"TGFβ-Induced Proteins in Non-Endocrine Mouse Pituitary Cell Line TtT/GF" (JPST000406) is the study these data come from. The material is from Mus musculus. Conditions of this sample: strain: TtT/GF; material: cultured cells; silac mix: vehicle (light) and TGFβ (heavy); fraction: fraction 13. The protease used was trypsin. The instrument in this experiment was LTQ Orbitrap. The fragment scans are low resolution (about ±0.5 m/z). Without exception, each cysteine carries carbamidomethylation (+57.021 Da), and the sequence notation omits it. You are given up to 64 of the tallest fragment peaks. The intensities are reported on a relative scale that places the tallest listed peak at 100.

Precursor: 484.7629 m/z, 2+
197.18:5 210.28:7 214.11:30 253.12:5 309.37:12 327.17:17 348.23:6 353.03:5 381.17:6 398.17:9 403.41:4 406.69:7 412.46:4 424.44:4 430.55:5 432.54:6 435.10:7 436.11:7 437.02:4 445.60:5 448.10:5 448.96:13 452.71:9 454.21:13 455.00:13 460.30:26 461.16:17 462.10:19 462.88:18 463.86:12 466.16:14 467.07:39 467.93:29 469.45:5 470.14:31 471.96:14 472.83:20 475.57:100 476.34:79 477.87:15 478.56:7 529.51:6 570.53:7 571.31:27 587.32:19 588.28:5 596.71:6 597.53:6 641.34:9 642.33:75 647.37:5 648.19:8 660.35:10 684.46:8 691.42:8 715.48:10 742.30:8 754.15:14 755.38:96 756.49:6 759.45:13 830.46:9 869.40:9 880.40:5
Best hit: VNLAM[+15.9949]DVGK[+6.0201] (0.99)
Mods: oxidation on M5 and a heavy SILAC label on K9
Theoretical neutral mass: 967.5104 Da
Mass error: +0.9 ppm
Matched intensity: 42%
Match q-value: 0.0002
From protein: Pyruvate kinase PKM (Pkm, P52480)
Taxon: Mus musculus
Observed mass: 967.511 Da
Labelled peaks:
197.18 5 b2-NH3+
210.28 7 y2+
214.11 30 b2+
253.12 5 ?
309.37 12 y3+
327.17 17 b3+
348.23 6 ?
353.03 5 ?
381.17 6 b4-NH3+
398.17 9 b4+
403.41 4 ?
406.69 7 ?
412.46 4 ?
424.44 4 ?
430.55 5 ?
432.54 6 ?
435.10 7 ?
436.11 7 ?
437.02 4 ?
445.60 5 ?
448.10 5 ?
448.96 13 ?
452.71 9 ?
454.21 13 ?
455.00 13 ?
460.30 26 ?
461.16 17 ?
462.10 19 ?
462.88 18 ?
463.86 12 ?
466.16 14 ?
467.07 39 ?
467.93 29 ?
469.45 5 ?
470.14 31 ?
471.96 14 ?
472.83 20 ?
475.57 100 parent-H2O++
476.34 79 ?
477.87 15 ?
478.56 7 ?
529.51 6 ?
570.53 7 ?
571.31 27 y5+
587.32 19 ?
588.28 5 ?
596.71 6 ?
597.53 6 ?
641.34 9 ?
642.33 75 y6+
647.37 5 ?
648.19 8 ?
660.35 10 b6+
684.46 8 ?
691.42 8 ?
715.48 10 ?
742.30 8 b7-NH3+
754.15 14 ?
755.38 96 y7+
756.49 6 y7+ M+1
759.45 13 b7+
830.46 9 ?
869.40 9 y8+
880.40 5 ?